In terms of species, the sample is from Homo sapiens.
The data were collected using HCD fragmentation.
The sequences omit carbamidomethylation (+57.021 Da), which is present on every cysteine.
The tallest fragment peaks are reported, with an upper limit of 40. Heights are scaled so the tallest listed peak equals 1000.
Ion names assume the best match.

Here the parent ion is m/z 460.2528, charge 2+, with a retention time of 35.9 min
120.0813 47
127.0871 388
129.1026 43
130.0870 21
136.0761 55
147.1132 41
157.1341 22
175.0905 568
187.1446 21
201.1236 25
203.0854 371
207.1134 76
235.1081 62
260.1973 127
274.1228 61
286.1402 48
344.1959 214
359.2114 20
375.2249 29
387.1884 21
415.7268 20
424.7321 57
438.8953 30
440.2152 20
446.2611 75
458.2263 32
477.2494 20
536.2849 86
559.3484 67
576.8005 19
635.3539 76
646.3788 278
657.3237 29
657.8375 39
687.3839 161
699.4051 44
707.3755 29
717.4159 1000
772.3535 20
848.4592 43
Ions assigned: {"y1": 147.11, "y2": 260.20, "y3": 375.22, "y4": 446.26, "y5": 559.35, "y6": 646.38, "y7": 717.42, "y7++": 359.21, "y8": 848.46, "y8++": 424.73, "b2": 203.09, "b3": 274.12, "y1-H2O": 129.10, "y1-NH3": 130.09, "y7-H2O": 699.41, "y8-H2O++": 415.73, "a2": 175.09, "int(SL)": 201.12, "int(SLAD)": 387.19}
Leading candidate: AMASLADIK
P(correct): 0.99
Precursor error: +7.2 ppm
Source protein: U6 snRNA (guanine-N(2))-methyltransferase THUMPD2 (THUMPD2, Q9BTF0)
Protein positions: 289-297
Taxon: Homo sapiens
Order not fixed by the main ion series: none